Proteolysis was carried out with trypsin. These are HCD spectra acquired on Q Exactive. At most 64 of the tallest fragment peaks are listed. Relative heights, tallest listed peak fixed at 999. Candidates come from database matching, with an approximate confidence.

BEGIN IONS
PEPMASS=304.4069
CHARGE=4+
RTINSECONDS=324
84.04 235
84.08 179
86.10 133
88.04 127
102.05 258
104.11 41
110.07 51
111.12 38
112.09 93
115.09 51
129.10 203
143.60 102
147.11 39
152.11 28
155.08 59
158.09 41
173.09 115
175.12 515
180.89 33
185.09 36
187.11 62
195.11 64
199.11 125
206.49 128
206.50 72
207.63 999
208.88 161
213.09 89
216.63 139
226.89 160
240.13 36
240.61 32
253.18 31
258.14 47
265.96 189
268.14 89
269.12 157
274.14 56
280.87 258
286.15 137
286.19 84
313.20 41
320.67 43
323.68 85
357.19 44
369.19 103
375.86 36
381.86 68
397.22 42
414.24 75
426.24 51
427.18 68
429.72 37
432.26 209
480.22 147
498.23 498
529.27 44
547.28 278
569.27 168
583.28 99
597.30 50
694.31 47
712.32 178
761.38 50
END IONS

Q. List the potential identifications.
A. AERPDVDEKR (prob. 99%)

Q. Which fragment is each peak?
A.
84.04 imm. E-H2O
84.08 imm. K-NH3
88.04 imm. D
102.05 imm. E
112.09 imm. R-NH3
143.60 y2-NH3++
152.11 y2++
158.09 y1-NH3
173.09 a2
175.12 y1
207.63 y3-H2O++
216.63 y3++
274.14 y4++
286.19 y2-NH3
323.68 y5++
357.19 b3
369.19 int RPD
381.86 y9+++
414.24 y3-H2O
427.18 int PDVD
429.72 y7++
432.26 y3
498.23 int ERPD
529.27 y4-H2O
547.28 y4
569.27 b5
761.38 y6

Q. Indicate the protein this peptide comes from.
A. Cytoplasmic dynein 1 heavy chain 1 (Dync1h1, Q9JHU4), residues 3717 to 3726.

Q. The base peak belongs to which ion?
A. For m/z 207.63, the assignment is y3-H2O++: the last 3 residues (EKR), charge 2+ after loss of water.

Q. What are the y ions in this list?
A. y1, y2, y3, y4, y5, y6, y7 and y9.